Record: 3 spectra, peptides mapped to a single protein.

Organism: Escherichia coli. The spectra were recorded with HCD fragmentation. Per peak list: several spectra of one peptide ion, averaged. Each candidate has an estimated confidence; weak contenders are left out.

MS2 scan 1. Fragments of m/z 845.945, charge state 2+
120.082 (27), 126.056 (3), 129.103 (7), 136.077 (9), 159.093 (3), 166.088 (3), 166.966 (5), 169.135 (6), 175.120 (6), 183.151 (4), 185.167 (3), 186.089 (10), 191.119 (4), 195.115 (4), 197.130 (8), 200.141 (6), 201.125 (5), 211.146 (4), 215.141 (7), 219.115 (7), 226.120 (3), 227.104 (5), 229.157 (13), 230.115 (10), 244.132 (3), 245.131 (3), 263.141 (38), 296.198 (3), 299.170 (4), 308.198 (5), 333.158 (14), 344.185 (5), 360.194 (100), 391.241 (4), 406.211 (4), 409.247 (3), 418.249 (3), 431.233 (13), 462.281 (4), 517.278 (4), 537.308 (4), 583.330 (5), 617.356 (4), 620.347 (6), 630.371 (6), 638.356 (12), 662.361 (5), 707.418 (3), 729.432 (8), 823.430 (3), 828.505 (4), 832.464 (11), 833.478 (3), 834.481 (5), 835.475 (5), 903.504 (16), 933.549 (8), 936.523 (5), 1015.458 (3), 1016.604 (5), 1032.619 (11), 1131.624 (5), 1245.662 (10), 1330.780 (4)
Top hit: FANLNDIAGLAEAMLK, secure, 99%
Labelled peaks:
120.082	immonium F
129.103	y1-H2O
191.119	a2
219.115	b2
299.170	ANL internal
333.158	b3
391.241	y3
462.281	y4
662.361	y6
832.464	y8
833.478	y8 isotope
903.504	y9
1016.604	y10
1131.624	y11
1245.662	y12

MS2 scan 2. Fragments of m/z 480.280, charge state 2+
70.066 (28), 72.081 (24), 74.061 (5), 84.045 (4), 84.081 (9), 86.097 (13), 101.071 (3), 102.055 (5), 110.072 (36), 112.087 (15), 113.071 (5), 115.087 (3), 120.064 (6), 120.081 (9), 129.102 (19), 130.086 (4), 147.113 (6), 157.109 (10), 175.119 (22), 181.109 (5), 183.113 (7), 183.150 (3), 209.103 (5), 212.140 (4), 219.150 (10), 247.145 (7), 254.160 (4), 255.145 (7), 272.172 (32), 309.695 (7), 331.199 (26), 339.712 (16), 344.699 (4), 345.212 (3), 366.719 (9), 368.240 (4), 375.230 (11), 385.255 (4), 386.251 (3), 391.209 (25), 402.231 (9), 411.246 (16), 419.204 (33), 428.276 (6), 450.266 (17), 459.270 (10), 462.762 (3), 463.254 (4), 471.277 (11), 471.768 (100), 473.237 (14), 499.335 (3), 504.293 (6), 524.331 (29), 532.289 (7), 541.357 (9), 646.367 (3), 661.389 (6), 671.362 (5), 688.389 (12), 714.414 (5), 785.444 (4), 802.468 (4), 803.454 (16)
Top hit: E[Glu->pyro-Glu]VAHLRPR, secure, 99%
Labelled peaks:
70.066	immonium P
72.081	immonium V
84.045	a1
86.097	immonium L/I
110.072	immonium H
112.087	immonium R-NH3
157.109	y1-H2O
175.119	y1
181.109	AH-CO internal
183.113	a2
209.103	AH internal
254.160	y2-H2O
255.145	y2-NH3
272.172	y2
331.199	y5-NH3^2
339.712	y5^2
344.699	b6^2
366.719	y6-NH3^2
375.230	y6^2
391.209	a4
411.246	y3-NH3
419.204	b4
428.276	y3
471.277	p-H2O^2
471.768	p-NH3^2
504.293	a5
524.331	y4-NH3
532.289	b5
541.357	y4
661.389	y5-NH3
671.362	b6-NH3
688.389	b6
785.444	b7

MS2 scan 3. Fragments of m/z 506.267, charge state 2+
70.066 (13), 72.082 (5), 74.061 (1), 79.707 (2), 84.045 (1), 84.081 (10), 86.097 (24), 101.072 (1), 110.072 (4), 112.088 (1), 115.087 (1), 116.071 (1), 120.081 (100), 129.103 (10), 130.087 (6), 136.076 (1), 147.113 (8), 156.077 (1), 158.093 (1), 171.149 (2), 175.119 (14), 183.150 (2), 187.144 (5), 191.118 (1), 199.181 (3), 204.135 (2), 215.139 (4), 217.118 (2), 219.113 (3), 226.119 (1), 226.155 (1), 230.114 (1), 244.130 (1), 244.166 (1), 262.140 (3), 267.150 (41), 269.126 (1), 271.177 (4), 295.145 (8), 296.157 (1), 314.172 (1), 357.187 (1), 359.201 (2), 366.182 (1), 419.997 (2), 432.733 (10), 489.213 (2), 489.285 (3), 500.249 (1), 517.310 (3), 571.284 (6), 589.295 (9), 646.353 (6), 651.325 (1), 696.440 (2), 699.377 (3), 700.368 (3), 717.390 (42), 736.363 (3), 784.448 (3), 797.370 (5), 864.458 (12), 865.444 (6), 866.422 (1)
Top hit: FFAERVDK, secure, 99%
Labelled peaks:
72.082	immonium V
84.045	immonium E-H2O
84.081	immonium K-NH3
112.088	immonium R-NH3
120.081	immonium F
129.103	y1-H2O
130.087	y1-NH3
147.113	y1
191.118	FA-CO internal
219.113	FA internal
244.130	y2-H2O
262.140	y2
267.150	a2
295.145	b2
357.187	AER internal
359.201	y6^2
366.182	b3
432.733	y7^2
500.249	ERVD internal
517.310	y4
646.353	y5
651.325	b5
699.377	y6-H2O
700.368	y6-NH3
717.390	y6
864.458	y7

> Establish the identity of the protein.
Asparagine--tRNA ligase (asnS, P0A8M0).

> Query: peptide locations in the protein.
EVAHLRPR (123-130), FANLNDIAGLAEAMLK (256-271), FFAERVDK (287-294).

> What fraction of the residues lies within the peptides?
7% (32 of 466 residues).